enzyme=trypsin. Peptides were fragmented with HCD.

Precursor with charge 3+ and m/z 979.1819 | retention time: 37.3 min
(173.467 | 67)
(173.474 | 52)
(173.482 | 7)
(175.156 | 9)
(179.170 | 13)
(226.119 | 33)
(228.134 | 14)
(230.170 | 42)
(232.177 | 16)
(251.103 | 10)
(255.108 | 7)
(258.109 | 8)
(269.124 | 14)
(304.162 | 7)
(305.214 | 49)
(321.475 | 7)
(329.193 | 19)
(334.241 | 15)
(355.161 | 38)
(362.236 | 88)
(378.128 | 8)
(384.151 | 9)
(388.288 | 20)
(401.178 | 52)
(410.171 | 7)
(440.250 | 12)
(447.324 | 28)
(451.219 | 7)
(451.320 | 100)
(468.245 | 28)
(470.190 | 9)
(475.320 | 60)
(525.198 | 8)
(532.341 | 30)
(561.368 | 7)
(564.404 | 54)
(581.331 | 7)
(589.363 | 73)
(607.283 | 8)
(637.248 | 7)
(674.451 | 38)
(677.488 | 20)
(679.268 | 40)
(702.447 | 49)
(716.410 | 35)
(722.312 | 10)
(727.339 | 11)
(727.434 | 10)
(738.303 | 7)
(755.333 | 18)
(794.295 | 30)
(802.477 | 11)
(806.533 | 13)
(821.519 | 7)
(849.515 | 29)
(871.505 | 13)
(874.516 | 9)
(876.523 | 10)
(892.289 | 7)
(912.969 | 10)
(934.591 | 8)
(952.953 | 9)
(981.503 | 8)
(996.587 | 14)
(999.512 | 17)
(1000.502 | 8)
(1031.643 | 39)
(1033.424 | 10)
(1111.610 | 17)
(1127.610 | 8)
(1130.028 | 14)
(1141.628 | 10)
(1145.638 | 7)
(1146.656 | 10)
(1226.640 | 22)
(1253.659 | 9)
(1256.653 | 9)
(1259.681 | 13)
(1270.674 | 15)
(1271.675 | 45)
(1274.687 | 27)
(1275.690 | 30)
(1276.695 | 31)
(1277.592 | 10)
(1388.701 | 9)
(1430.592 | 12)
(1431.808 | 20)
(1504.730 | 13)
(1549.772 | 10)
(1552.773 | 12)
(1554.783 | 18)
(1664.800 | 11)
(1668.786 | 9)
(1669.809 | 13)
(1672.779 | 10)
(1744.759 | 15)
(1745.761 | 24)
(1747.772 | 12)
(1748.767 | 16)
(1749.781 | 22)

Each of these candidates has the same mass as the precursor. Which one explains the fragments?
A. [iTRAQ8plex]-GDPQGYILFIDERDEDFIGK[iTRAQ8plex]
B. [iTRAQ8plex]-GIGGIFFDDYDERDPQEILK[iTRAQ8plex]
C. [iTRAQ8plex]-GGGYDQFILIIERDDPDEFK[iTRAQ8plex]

Candidate B. Ion types: b and y; matched: 3 for A, 21 for B and 3 for C.

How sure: 0.99
Fragment ions:
  228.134 int(IGG)
  305.214 cleaved tag
  334.241 a1+
  355.161 int(PQE)
  362.236 b1+
  378.128 int(FDD)
  401.178 int(DER)
  410.171 int(FFD)
  447.324 a2+
  451.320 y1+
  468.245 int(PQEI)
  470.190 int(DPQE)
  475.320 b2+
  525.198 int(FFDD)
  532.341 b3+
  561.368 a4+
  564.404 y2+
  581.331 int(PQEIL)
  589.363 b4+
  674.451 a5+
  677.488 y3+
  702.447 b5+
  716.410 y9++
  806.533 y4+
  821.519 a6+
  849.515 b6+
  912.969 y12++
  934.591 y5+
  952.953 b14++
  996.587 b7+
  1031.643 y6+
  1111.610 b8+
  1130.028 b17++
  1226.640 b9+
  1431.808 y9+
  1504.730 b11+